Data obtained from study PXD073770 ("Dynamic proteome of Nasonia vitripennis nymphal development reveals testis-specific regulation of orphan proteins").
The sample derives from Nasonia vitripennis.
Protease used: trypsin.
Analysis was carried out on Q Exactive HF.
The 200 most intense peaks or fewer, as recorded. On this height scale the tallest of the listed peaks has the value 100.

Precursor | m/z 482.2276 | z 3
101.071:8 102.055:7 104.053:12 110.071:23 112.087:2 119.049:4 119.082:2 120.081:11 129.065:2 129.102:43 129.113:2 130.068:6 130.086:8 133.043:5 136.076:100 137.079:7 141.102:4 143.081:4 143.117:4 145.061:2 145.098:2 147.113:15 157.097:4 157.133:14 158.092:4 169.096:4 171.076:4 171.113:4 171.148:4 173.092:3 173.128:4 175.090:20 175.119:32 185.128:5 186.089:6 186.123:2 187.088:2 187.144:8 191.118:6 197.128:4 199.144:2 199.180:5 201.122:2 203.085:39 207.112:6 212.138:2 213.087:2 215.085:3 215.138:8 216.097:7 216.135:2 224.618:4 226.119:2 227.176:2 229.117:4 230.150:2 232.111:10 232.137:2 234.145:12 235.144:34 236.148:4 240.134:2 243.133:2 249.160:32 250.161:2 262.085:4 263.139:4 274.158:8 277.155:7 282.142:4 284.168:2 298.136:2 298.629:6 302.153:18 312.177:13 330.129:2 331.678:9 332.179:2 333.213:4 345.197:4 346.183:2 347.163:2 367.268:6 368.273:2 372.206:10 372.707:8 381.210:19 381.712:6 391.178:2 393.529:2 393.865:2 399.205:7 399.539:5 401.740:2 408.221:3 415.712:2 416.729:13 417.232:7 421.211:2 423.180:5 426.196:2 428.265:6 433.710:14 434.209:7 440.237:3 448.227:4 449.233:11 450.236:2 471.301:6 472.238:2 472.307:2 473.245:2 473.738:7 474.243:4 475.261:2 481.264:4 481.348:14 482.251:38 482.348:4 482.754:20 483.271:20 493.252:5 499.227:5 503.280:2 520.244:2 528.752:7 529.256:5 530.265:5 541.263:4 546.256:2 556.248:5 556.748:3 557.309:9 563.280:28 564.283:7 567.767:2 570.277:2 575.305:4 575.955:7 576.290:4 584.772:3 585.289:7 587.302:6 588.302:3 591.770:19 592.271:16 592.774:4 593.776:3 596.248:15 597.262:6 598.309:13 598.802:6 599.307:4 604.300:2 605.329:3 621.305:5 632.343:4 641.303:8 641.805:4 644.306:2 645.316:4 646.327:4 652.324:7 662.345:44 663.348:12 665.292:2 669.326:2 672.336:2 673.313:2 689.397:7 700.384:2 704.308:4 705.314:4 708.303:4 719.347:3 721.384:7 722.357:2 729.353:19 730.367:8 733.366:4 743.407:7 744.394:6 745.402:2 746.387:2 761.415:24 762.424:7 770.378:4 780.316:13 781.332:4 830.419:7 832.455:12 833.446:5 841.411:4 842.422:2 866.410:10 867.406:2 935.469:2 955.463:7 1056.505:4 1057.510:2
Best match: YVANMHGDEPVGR, probability 0.99
Modified residues: none
Formula: C61H93N19O20S
Calculated monoisotopic mass: 1443.6565 Da
Mass error: +3.1 ppm
Matched intensity: 25%
Cleavages seen: 11 of 12
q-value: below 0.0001
Protein: Peptidase M14 domain-containing protein (A0A7M7QXF9)
Protein positions: 91-103
Neutral mass: 1443.661 Da
Order not shown by the fragments: P10-V11
Assigned peaks: y1+ (175.119), y2+ (232.137), y4+ (428.265), y5+ (557.309), y6+ (672.336), y7+ (729.353), y8+ (866.410), y8++ (433.710), y9++ (499.227), y10++ (556.248), y11++ (591.770), y12++ (641.303), b2+ (263.139), y1-NH3+ (158.092), a2+ (235.144), immonium E (102.055), immonium M (104.053), immonium H (110.071), immonium R-NH3 (112.087), immonium R (129.113), immonium Y (136.076), immonium Y M+1 (137.079), a2+ M+1 (236.148), y8++ M+1 (434.209), y10++ M+1 (556.748), y11++ M+1 (592.271), y11++ M+2 (592.774), y12++ M+1 (641.805), y8+ M+1 (867.406)
Looks chimeric with: YIITNATQQEHK, 3+, precursor 482.58. Ions: y1+ (147.113), b2+ (277.155), b5+ (605.329), y5+ (669.326), y6+ (770.378), y7+ (841.411), y8+ (955.463), y9+ (1056.505)